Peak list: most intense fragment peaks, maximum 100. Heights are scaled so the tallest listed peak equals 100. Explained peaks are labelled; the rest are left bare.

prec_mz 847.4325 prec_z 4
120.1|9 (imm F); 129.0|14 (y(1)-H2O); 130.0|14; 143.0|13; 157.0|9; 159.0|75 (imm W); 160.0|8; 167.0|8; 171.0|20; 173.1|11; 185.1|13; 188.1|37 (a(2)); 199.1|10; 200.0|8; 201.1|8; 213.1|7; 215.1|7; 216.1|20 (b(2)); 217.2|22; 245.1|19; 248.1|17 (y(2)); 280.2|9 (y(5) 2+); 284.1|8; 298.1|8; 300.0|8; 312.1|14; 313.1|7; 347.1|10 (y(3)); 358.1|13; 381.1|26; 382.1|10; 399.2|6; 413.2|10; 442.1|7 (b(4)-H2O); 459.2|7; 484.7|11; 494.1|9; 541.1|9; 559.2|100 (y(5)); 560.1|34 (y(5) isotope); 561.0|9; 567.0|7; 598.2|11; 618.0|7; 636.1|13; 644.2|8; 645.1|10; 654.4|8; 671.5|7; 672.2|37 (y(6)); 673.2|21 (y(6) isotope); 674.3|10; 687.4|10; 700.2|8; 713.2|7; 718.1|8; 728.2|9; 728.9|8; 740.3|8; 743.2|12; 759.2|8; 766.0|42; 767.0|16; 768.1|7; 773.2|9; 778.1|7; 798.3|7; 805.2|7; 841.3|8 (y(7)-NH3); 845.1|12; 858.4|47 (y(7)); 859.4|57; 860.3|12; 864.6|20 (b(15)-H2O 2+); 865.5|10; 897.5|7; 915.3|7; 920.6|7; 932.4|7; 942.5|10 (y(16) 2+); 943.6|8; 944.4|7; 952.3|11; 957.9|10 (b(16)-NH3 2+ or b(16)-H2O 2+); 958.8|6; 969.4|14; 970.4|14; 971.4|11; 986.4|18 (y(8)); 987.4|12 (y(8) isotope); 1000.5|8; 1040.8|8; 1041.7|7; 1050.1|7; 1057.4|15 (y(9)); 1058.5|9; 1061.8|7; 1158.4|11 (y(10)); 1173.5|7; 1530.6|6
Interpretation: NTPFLYDLVMTHALEWPSLTAQWLPDVTK, probable
PTMs: none
Formula: C159H236N36O44S
Error: -1.4 ppm
Explained intensity: 39%
Backbone bonds with an ion: 10 of 28
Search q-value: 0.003
Species: Drosophila melanogaster
Residues the ladder does not order: N1-T2, P3-A13, L14-L19, P25-D26, T28-K29

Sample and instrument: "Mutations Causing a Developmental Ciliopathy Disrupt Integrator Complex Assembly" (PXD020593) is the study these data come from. Species in the dataset: Drosophila melanogaster and Homo sapiens. Sample conditions: strain: S2. Peptides were produced with trypsin as the protease. Mass spectrometer: Orbitrap Fusion. Expect fragment mass errors of up to 0.5 m/z.